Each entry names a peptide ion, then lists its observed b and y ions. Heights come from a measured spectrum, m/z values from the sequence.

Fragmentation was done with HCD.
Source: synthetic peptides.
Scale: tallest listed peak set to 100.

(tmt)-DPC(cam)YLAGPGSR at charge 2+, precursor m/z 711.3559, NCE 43
175.119 / 38.0% <y1>
262.151 / 4.0% <y2>
319.172 / 1.0% <y3>
345.197 / 100.0% <b1>
416.225 / 12.0% <y4>
442.250 / 4.0% <b2>
473.247 / 16.0% <y5>
544.284 / 13.0% <y6>
602.281 / 21.0% <b3>
657.368 / 7.0% <y7>
765.344 / 18.0% <b4>
820.431 / 6.0% <y8>
878.428 / 6.0% <b5>
949.465 / 3.0% <b6>
980.462 / 4.0% <y9>
1006.487 / 2.0% <b7>
1077.515 / 34.0% <y10>

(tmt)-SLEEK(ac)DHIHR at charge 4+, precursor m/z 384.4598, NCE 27
175.119 / 23.0% <y1>
281.664 / 12.0% <y4^2+>
312.178 / 35.0% <y2>
317.202 / 95.0% <b1>
339.178 / 12.0% <y5^2+>
424.230 / 37.0% <y6^2+>
425.262 / 12.0% <y3>
430.286 / 100.0% <b2>
488.752 / 49.0% <y7^2+>
553.273 / 16.0% <y8^2+>
559.329 / 19.0% <b3>
562.321 / 14.0% <y4>
677.348 / 11.0% <y5>

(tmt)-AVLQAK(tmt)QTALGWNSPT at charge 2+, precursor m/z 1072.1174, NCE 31
217.118 / 18.0% <y2>
301.207 / 8.0% <b1>
304.150 / 7.0% <y3>
400.276 / 11.0% <b2>
418.193 / 2.0% <y4>
513.360 / 10.0% <b3>
604.273 / 1.0% <y5>
641.418 / 9.0% <b4>
649.913 / 8.0% <b8^2+>
661.294 / 2.0% <y6>
685.432 / 18.0% <b9^2+>
712.456 / 6.0% <b5>
741.974 / 35.0% <b10^2+>
770.485 / 31.0% <b11^2+>
774.378 / 3.0% <y7>
845.415 / 2.0% <y8>
863.524 / 29.0% <b12^2+>
920.546 / 72.0% <b13^2+>
964.062 / 100.0% <b14^2+>
1012.588 / 3.0% <b15^2+>
1069.713 / 7.0% <b6>
1074.521 / 1.0% <y10>
1197.772 / 7.0% <b7>
1298.820 / 6.0% <b8>
1369.857 / 10.0% <b9>
1431.779 / 3.0% <y11>
1482.941 / 12.0% <b10>
1502.816 / 4.0% <y12>
1539.962 / 5.0% <b11>
1630.875 / 3.0% <y13>
1726.042 / 3.0% <b12>
1743.959 / 2.0% <y14>
1840.084 / 2.0% <b13>
1843.027 / 1.0% <y15>
1927.117 / 2.0% <b14>

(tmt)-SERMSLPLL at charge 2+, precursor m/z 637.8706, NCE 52
132.102 / 12.5% <y1>
245.186 / 37.5% <y2>
317.202 / 70.8% <b1>
342.239 / 18.7% <y3>
367.197 / 16.7% <b4^2+>
410.713 / 43.7% <b5^2+>
446.245 / 100.0% <b2>
467.255 / 4.2% <b6^2+>
515.781 / 4.2% <b7^2+>
602.346 / 16.7% <b3>
733.386 / 12.5% <b4>
820.418 / 18.7% <b5>
933.503 / 2.1% <b6>
958.539 / 4.2% <y8>